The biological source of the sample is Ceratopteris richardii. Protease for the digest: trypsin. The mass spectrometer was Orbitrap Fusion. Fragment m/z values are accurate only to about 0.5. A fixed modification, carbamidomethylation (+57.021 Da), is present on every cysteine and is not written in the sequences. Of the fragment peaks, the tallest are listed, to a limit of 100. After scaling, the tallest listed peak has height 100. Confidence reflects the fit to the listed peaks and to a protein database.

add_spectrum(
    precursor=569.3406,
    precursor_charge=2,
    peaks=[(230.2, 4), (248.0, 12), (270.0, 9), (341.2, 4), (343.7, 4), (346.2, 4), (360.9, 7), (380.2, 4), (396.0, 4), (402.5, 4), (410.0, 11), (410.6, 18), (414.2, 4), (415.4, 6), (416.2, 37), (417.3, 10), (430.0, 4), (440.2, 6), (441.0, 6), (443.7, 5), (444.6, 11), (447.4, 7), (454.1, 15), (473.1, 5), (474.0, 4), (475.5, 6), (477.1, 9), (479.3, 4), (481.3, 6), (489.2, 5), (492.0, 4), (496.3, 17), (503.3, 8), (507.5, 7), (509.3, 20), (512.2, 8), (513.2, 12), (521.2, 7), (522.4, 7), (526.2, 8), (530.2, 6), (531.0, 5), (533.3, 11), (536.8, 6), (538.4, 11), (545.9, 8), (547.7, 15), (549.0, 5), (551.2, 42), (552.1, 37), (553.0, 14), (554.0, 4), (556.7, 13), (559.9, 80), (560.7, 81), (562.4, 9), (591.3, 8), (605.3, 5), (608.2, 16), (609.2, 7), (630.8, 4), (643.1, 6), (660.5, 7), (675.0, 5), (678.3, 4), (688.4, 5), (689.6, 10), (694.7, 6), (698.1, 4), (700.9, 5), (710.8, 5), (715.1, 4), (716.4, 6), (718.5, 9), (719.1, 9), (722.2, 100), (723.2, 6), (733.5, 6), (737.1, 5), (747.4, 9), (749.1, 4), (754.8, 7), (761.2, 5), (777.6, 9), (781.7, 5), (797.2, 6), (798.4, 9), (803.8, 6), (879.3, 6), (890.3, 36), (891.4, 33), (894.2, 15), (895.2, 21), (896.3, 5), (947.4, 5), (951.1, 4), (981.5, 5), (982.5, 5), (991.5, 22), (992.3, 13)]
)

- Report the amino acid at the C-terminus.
  Lysine, symbol K.

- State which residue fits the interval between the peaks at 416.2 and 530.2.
  Difference 114.0, in line with asparagine (N) (residue mass 114.0).

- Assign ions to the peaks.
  {"y2": 248.0, "b3": 341.2, "a4 or b8++": 410.0, "y4": 416.2, "y4 isotope": 417.3, "b10++": 496.3, "b5": 509.3, "y5-H2O": 512.2, "y5-NH3": 513.2, "y5": 530.2, "precursor-H2O++": 559.9, "b6-NH3": 591.3, "b6": 608.2, "b6 isotope": 609.2, "b7": 722.2, "b7 isotope": 723.2, "y8": 797.2, "b9": 890.3, "y10": 981.5, "b10": 991.5, "b10 isotope": 992.3}

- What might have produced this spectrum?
  RAIPAVNPATK
Confidence: 0.99